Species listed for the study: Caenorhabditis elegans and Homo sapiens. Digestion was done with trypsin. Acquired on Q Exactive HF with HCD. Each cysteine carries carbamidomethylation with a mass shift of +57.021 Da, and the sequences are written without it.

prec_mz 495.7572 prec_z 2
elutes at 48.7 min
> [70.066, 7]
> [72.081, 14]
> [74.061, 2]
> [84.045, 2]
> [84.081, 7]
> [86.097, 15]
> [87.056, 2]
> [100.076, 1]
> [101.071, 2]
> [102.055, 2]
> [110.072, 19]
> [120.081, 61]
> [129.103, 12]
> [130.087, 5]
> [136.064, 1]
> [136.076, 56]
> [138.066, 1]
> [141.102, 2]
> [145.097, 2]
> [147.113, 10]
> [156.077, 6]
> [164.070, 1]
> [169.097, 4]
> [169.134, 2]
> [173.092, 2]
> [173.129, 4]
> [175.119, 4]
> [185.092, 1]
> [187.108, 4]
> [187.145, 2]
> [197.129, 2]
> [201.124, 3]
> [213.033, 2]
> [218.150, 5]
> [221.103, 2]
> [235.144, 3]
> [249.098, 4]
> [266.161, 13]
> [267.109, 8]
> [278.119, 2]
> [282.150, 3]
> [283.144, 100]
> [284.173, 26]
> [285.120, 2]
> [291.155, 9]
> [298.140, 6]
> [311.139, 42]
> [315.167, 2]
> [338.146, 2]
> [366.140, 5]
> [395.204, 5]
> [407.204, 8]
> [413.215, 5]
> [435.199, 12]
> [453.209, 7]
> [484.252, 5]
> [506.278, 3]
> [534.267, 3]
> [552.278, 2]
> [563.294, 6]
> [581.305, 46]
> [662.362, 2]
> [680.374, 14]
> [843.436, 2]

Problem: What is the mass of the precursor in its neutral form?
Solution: The expression (m/z − 1.00728) × 2 evaluates to 989.500 Da.

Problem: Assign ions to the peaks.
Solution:
147.113	y1 +K
284.173	y2 +H
413.215	y3 +E
484.252	y4 +A
581.305	y5 +P
291.155	y5²⁺
680.374	y6 +V
843.436	y7 +Y
311.139	b2 +FY
129.103	y1-H2O
130.087	y1-NH3
266.161	y2-H2O
395.204	y3-H2O
563.294	y5-H2O
282.150	y5-H2O²⁺
662.362	y6-H2O
283.144	a2
141.102	internal-PA-CO
169.097	internal-PA
169.134	internal-VP-CO
197.129	internal-VP
249.098	internal-EH-H2O
267.109	internal-EH
298.140	internal-PAE
338.146	internal-AEH
435.199	internal-PAEH
70.066	imm P
72.081	imm V
84.045	imm E-H2O
84.081	imm K-NH3
102.055	imm E
110.072	imm H
120.081	imm F
136.076	imm Y

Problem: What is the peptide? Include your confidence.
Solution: FYVPAEHK (near certain, 99%)

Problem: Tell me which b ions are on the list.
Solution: b2.

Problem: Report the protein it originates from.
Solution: Large ribosomal subunit protein uL30 (rpl-7, O01802, Caenorhabditis elegans), residues 77 to 84.

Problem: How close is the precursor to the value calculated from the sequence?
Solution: The calculated m/z equals 495.7558; accordingly, the error equals +2.8 ppm.

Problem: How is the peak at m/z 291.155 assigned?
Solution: The peak at m/z 291.155 is the ion y5²⁺, which here means the last 5 residues (PAEHK), charge 2+.